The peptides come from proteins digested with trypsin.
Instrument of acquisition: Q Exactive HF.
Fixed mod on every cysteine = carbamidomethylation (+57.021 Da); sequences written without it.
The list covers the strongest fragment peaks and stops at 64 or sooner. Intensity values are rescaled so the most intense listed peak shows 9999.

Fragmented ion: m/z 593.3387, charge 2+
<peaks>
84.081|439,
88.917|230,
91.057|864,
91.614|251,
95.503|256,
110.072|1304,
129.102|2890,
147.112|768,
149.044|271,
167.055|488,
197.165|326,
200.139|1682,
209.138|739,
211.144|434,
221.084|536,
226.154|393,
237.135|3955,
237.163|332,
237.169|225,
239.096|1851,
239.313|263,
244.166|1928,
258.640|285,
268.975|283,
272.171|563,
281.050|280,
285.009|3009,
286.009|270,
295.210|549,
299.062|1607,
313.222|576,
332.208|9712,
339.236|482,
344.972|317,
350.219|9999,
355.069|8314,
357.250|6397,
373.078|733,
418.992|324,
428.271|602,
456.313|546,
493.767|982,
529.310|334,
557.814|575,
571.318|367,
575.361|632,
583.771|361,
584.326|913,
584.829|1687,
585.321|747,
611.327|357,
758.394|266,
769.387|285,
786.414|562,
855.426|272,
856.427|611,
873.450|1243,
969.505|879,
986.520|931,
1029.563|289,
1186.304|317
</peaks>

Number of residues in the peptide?
Residues: 11.

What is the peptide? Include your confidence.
{"AKLSGTAERPR": "confident, 99%"}

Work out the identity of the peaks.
[(84.081, "imm K-17"), (200.139, "b2"), (272.171, "y2"), (295.210, "b3-18"), (313.222, "b3"), (428.271, "y3"), (493.767, "y9^2+"), (557.814, "y10^2+"), (584.326, "precursor-18^2+"), (584.829, "precursor-17^2+"), (611.327, "y5-17"), (758.394, "b8"), (769.387, "y7-17"), (786.414, "y7"), (855.426, "y8-18"), (856.427, "y8-17"), (873.450, "y8"), (969.505, "y9-17"), (986.520, "y9")]

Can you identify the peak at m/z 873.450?
Peak m/z 873.450 -> y8: the last 8 residues (SGTAERPR), charge 1+.